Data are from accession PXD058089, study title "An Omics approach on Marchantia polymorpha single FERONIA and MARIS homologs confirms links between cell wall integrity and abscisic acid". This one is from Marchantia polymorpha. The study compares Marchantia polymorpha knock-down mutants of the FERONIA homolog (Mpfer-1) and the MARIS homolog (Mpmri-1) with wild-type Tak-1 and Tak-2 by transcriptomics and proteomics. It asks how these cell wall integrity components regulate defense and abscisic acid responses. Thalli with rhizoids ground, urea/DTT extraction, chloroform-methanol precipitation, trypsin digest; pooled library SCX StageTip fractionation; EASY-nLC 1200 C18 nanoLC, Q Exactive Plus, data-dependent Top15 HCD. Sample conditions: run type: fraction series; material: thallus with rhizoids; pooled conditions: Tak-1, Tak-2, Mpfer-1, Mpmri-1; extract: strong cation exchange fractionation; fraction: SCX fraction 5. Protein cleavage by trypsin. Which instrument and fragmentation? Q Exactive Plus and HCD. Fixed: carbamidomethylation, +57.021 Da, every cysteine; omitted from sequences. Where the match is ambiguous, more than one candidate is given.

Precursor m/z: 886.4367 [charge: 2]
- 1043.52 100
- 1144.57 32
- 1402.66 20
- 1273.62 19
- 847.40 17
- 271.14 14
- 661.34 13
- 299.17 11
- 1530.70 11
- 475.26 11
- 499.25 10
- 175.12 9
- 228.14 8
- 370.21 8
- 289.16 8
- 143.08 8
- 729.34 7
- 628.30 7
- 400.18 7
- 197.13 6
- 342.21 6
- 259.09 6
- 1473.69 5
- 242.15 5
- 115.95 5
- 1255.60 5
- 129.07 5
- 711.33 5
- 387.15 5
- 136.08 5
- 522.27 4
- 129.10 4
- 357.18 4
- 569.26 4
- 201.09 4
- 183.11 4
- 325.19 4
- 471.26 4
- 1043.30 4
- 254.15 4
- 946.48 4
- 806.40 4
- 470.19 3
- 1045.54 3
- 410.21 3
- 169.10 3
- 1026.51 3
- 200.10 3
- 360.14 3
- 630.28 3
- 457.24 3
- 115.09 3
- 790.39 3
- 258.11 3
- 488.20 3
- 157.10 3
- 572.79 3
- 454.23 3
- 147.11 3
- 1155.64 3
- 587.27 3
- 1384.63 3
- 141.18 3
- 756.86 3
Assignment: AAVGAEETPVGEWSVNR (prob. 0.99)
Modifications: none | Theoretical neutral mass: 1770.8537 Da | Precursor error: +2.9 ppm | Intensity explained: 82% | Order not fixed by the main ion series: none
Annotated peaks:
- 1043.52 100 "y9"
- 1144.57 32 "y10"
- 1402.66 20 "y12"
- 1273.62 19 "y11"
- 847.40 17 "y7"
- 271.14 14 "n/a"
- 661.34 13 "y5"
- 299.17 11 "b4"
- 1530.70 11 "y14"
- 475.26 11 "y4"
- 499.25 10 "b6"
- 175.12 9 "y1"
- 228.14 8 "internal AVG"
- 370.21 8 "b5"
- 289.16 8 "y2"
- 143.08 8 "b2"
- 729.34 7 "b8"
- 628.30 7 "b7"
- 400.18 7 "n/a"
- 197.13 6 "internal PV"
- 342.21 6 "a5"
- 259.09 6 "internal EE"
- 1473.69 5 "y13"
- 242.15 5 "b3"
- 115.95 5 "n/a"
- 1255.60 5 "y11-H2O"
- 129.07 5 "internal GA"
- 711.33 5 "b8-H2O"
- 387.15 5 "internal GAEE"
- 136.08 5 "n/a"
- 522.27 4 "y9 2+"
- 129.10 4 "internal VG-CO"
- 357.18 4 "internal VGAE"
- 569.26 4 "n/a"
- 201.09 4 "internal AE"
- 183.11 4 "n/a"
- 325.19 4 "n/a"
- 471.26 4 "a6"
- 1043.30 4 "n/a"
- 254.15 4 "internal PVG"
- 946.48 4 "y8"
- 806.40 4 "y15-H2O 2+"
- 470.19 3 "n/a"
- 1045.54 3 "n/a"
- 410.21 3 "n/a"
- 169.10 3 "n/a"
- 1026.51 3 "y9-NH3"
- 200.10 3 "n/a"
- 360.14 3 "internal EET"
- 630.28 3 "n/a"
- 457.24 3 "n/a"
- 115.09 3 "a2"
- 790.39 3 "y6"
- 258.11 3 "internal GAE"
- 488.20 3 "n/a"
- 157.10 3 "internal VG"
- 572.79 3 "y10 2+"
- 454.23 3 "n/a"
- 147.11 3 "n/a"
- 1155.64 3 "n/a"
- 587.27 3 "n/a"
- 1384.63 3 "b14"
- 141.18 3 "n/a"
- 756.86 3 "y14-H2O 2+"